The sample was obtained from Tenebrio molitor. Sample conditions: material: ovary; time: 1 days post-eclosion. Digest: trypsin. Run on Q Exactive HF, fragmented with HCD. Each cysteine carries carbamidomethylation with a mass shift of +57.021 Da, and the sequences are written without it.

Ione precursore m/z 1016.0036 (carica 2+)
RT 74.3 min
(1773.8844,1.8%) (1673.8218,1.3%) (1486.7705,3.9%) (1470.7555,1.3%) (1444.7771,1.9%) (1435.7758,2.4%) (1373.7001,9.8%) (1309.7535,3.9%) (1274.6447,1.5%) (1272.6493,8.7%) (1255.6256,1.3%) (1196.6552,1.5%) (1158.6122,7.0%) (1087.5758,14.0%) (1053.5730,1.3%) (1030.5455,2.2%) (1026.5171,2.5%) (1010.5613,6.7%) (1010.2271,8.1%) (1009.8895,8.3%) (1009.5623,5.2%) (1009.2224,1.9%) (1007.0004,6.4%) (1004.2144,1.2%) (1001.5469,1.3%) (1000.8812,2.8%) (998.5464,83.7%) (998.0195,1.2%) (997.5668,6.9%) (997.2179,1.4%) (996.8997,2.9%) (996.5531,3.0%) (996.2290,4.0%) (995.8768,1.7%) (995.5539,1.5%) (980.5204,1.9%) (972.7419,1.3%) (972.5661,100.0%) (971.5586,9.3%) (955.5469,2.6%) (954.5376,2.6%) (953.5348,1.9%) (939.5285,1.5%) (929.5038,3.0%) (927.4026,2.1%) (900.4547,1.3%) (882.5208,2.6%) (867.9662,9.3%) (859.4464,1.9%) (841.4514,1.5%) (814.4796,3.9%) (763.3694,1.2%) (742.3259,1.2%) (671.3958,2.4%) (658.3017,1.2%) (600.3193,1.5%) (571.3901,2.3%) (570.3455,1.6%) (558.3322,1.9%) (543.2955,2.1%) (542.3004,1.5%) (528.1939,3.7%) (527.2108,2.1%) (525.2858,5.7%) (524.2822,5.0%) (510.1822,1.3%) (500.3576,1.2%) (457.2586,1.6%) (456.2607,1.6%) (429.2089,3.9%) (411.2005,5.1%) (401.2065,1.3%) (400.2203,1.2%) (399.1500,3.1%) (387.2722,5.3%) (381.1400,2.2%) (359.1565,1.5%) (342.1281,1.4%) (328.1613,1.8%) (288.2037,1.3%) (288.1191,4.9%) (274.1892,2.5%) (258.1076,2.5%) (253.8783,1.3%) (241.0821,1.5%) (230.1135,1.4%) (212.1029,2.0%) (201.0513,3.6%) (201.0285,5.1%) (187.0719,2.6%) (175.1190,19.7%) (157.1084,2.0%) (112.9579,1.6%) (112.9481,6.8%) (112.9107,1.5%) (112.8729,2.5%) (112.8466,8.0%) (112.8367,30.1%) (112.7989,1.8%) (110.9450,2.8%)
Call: QETGELTNAGTDNEAIIVR
Probability: 99%
Molecular formula: C83H139N25O34; Monoisotopic mass: 2029.9916 Da; Backbone bonds with an ion: 15 of 18; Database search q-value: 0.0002; Protein's organism: Tenebrio molitor; Observed mass: 2029.993 Da; Residues whose order the peaks leave open: Q1-E2, G4-E5, N13-E14
Peak assignments:
- y1, 175.1190
- y10, 1087.5758
- y13, 1373.7001
- y12, 1272.6493
- y11, 1158.6122
- parent-H2O^2, 1007.0004
- y3, 387.2722
- internal ETG, 288.1191
- y14, 1486.7705
- y7, 814.4796
- b5-NH3, 528.1939
- b4-NH3, 399.1500
- y8, 929.5038
- y2, 274.1892
- b2, 258.1076
- y5, 571.3901
- y9, 1030.5455
- b9-NH3, 927.4026
- b5-H2O, 527.2108
- y1-H2O, 157.1084
- y17, 1773.8844
- b3, 359.1565
- b2-NH3, 241.0821
- b3-NH3, 342.1281
- a2, 230.1135
- y12-NH3, 1255.6256
- y4, 500.3576
- b6, 658.3017
- b7-NH3, 742.3259
- internal LTNA, 400.2203